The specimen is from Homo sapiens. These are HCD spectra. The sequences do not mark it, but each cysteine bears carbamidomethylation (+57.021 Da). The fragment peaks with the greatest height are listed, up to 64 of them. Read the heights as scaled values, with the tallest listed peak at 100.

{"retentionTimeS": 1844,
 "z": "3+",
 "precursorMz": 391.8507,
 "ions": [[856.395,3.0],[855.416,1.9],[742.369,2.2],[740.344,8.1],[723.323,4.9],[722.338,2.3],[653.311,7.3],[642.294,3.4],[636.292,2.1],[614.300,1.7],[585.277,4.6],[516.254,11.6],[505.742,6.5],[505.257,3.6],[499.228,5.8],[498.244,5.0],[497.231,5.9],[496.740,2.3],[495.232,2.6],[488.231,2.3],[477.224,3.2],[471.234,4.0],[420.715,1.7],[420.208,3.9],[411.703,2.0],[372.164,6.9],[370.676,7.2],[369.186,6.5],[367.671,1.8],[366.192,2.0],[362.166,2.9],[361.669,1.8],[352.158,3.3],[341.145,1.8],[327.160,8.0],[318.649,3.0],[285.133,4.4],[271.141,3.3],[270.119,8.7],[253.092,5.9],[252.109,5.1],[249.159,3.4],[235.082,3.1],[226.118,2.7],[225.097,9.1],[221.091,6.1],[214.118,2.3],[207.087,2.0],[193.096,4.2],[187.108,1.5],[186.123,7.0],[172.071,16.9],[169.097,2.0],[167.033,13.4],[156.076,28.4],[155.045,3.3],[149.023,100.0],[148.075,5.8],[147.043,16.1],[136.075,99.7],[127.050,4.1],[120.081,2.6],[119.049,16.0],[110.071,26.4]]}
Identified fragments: y1 +H 156.076; y2 +N 270.119; y3 +V 369.186; y4 +F 516.254; y5 +H 653.311; y5^2+ 327.160; y6 +S 740.344; y6^2+ 370.676; y7^2+ +V 420.208; y9^2+ +GN 505.742; b2 +YG 221.091; y2-H2O 252.109; y2-NH3 253.092; y2-NH3^2+ 127.050; y3-NH3 352.158; y4-H2O 498.244; y4-NH3 499.228; y5-NH3 636.292; y5-NH3^2+ 318.649; y6-H2O 722.338; y6-NH3 723.323; y6-H2O^2+ 361.669; y6-NH3^2+ 362.166; y9-H2O^2+ 496.740; y9-NH3^2+ 497.231; a2 193.096; internal VS-H2O 169.097; internal GN 172.071; internal NV-CO 186.123; internal VS 187.108; internal SH-H2O 207.087; internal NV 214.118; internal SH 225.097; internal GNV 271.141; internal HF 285.133; internal SHF 372.164; internal VSHF 471.234; immonium H 110.071; immonium F 120.081; immonium Y 136.075
First choice: YGNVSHFVNH
Posterior probability: 0.99
Formula: C53H72N16O15 | Monoisotopic mass: 1172.5363 Da | Matched intensity: 63% | Bond coverage: 9 of 9 | Neutral mass: 1172.530 Da | Residues the ladder does not order: none